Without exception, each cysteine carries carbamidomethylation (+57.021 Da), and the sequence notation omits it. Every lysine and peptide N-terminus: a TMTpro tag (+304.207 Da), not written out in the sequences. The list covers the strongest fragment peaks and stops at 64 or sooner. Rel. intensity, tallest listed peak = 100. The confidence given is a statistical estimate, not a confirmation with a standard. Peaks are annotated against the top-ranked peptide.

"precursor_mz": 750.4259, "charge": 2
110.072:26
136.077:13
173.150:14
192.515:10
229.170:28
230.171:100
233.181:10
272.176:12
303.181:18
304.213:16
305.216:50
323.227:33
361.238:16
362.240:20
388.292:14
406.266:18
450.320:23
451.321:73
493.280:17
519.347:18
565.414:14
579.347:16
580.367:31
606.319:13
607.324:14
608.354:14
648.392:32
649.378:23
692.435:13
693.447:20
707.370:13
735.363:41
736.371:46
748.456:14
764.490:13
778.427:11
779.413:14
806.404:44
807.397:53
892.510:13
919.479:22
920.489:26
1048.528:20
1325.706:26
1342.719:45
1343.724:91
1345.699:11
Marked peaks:
ion	m/z
y1	451.321
y2	580.367
y3	693.447
y4	764.490
b1	362.240
b2	493.280
b3	607.324
b4	736.371
b5	807.397
b6	920.489
a5	779.413
tag ion	305.216
Peptide call: GMNEALEK - confident, 99%
Mods: only the fixed ones
Calculated mass: 1498.8311 Da
Precursor mass error: +4.1 ppm
Bond coverage: 7 of 7
Protein match: Neurofilament light polypeptide (Nefl, P08551)
Species: Mus musculus
Precursor neutral mass: 1498.837 Da

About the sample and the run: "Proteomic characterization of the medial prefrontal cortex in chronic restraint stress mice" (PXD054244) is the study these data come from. Derived from Mus musculus. Experimental condition: material: medial prefrontal cortex. Digest: trypsin. Acquisition instrument: Orbitrap Fusion Lumos.